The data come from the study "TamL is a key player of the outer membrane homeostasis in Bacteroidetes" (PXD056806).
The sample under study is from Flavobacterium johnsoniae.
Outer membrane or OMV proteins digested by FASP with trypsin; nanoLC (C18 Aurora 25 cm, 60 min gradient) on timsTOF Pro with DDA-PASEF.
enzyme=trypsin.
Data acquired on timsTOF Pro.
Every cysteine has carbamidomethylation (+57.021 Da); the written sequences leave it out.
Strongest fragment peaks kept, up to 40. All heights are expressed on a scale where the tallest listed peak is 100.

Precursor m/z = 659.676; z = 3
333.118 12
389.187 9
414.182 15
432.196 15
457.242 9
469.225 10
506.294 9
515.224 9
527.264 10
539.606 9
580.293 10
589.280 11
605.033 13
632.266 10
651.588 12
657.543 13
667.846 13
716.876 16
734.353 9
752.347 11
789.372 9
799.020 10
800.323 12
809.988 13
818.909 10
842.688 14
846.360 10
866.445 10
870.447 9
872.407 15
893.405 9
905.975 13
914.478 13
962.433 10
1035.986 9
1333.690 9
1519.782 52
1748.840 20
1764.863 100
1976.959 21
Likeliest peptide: LVMNSVGSLYTNYKPYK
ID confidence: probable
Modifications: none
Molecular formula: C91H141N21O26S
Bonds covered: 5 of 16
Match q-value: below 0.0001
Observed mass: 1976.006 Da
Order not shown by the fragments: L1-V2, M3-N4, G7-Y10, T11-K17
Explained peaks: [(457.24, "y7(2+)"), (1333.69, "y11"), (716.88, "y12(2+) +V"), (1519.78, "y13 +S"), (1764.86, "y15 +MN"), (527.26, "b5-H2O")]